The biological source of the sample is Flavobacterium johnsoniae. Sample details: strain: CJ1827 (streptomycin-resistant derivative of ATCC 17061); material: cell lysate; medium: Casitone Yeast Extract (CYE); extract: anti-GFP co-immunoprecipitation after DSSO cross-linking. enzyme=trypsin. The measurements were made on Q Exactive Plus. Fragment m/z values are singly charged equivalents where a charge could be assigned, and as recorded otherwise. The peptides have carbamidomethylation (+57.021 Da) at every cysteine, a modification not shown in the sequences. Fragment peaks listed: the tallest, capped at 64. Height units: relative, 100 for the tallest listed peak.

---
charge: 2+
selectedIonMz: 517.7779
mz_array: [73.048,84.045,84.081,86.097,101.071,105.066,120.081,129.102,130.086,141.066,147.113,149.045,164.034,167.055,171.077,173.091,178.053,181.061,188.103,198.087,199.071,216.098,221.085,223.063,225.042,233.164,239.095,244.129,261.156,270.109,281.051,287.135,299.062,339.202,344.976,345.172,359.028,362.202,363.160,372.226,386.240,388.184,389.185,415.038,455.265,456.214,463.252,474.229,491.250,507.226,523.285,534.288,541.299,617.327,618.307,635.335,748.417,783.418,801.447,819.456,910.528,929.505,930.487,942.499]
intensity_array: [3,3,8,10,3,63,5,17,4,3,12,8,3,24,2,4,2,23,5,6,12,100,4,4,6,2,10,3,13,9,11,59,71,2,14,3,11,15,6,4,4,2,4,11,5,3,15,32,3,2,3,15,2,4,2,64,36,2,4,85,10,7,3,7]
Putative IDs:
  SQAITATTNK - 99%
Theoretical neutral mass: 1033.5404 Da
Error: +0.8 ppm
Intensity explained: 58%
Bonds covered: 8 of 9
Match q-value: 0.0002
From protein: Hypothetical lipoprotein (Fjoh_2510, A5FGY9)
Location: 234-243
Species: Flavobacterium johnsoniae
Neutral mass: 1033.541 Da
Order taken from the database: S1-Q2
Labelled peaks:
84.05 → imm(Q-NH3)
84.08 → imm(K-NH3)
86.10 → imm(L/I)
101.07 → imm(Q)
129.10 → y1-H2O
130.09 → y1-NH3
147.11 → y1
173.09 → int. TA
188.10 → a2
198.09 → b2-H2O
199.07 → b2-NH3
216.10 → b2
244.13 → y2-NH3
261.16 → y2
270.11 → b3-NH3
287.14 → b3
362.20 → y3
388.18 → int. ATTN
463.25 → y4
534.29 → y5
617.33 → y6-H2O
618.31 → y6-NH3
635.34 → y6
748.42 → y7
801.45 → y8-H2O
819.46 → y8
929.51 → y9-H2O
930.49 → y9-NH3